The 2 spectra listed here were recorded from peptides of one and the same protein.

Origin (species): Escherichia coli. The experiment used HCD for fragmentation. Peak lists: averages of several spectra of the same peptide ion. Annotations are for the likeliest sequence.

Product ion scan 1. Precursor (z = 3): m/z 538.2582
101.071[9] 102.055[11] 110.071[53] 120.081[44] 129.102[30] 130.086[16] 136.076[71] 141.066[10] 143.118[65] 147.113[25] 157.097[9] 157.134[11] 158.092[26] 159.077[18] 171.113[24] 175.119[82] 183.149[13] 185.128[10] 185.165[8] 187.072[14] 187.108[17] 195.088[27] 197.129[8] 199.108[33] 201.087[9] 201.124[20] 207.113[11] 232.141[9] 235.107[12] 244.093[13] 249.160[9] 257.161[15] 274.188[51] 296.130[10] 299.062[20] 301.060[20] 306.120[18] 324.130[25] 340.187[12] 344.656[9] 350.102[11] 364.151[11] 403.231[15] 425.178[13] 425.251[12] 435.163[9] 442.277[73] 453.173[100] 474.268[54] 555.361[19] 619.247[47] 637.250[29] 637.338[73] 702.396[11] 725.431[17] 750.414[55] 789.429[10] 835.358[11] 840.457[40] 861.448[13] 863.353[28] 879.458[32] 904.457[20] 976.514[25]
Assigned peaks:
102.055: imm. E
110.071: imm. H
136.076: imm. Y
158.092: y1-NH3
159.077: int. GE-CO
175.119: y1
187.072: int. GE
195.088: b2
201.087: int. AE
207.113: int. YA-CO
235.107: int. YA
257.161: y2-NH3
274.188: y2
306.120: b3-H2O
324.130: b3
340.187: int. PEL
364.151: int. YAE
403.231: y3
425.178: a4
435.163: b4-H2O
453.173: b4
474.268: y4
619.247: b6-H2O
750.414: y6
835.358: a8
861.448: y7-H2O
863.353: b8
879.458: y7
976.514: y8
Peptide call: HGEEPSPELYAEVR, firm, 99%

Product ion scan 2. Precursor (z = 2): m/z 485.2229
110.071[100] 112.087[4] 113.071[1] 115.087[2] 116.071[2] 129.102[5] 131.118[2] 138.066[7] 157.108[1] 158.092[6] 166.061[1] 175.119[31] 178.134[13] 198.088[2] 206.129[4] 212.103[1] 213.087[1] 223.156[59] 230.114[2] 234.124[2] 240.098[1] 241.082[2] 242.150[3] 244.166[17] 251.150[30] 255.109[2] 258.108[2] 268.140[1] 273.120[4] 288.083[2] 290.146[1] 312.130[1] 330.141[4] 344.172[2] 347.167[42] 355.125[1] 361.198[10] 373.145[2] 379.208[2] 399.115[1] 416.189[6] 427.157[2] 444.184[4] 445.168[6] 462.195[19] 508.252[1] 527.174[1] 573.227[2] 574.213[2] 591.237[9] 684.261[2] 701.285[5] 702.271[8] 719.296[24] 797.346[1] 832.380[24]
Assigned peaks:
110.071: imm. H
112.087: imm. R-NH3
157.108: y1-H2O
158.092: y1-NH3
175.119: y1
223.156: a2
230.114: int. QE-CO
240.098: int. QE-H2O
242.150: int. LQ
251.150: b2
258.108: int. QE
273.120: y2-NH3
288.083: int. N[Deamidated]GD
290.146: y2
330.141: y3-NH3
347.167: y3
361.198: b3-H2O
379.208: b3
444.184: y4-H2O
445.168: y4-NH3
462.195: y4
508.252: b4
573.227: y5-H2O
574.213: y5-NH3
591.237: y5
701.285: y6-H2O
702.271: y6-NH3
719.296: y6
832.380: y7
Peptide call: HLQEN[Deamidated]GDR, firm, 99%

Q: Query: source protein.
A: Acetyl-coenzyme A synthetase (acs, P27550).

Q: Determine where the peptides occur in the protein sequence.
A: HLQENGDR (85-92), HGEEPSPELYAEVR (567-580).

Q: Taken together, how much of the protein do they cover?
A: 22 of 652 residues, which is 3%.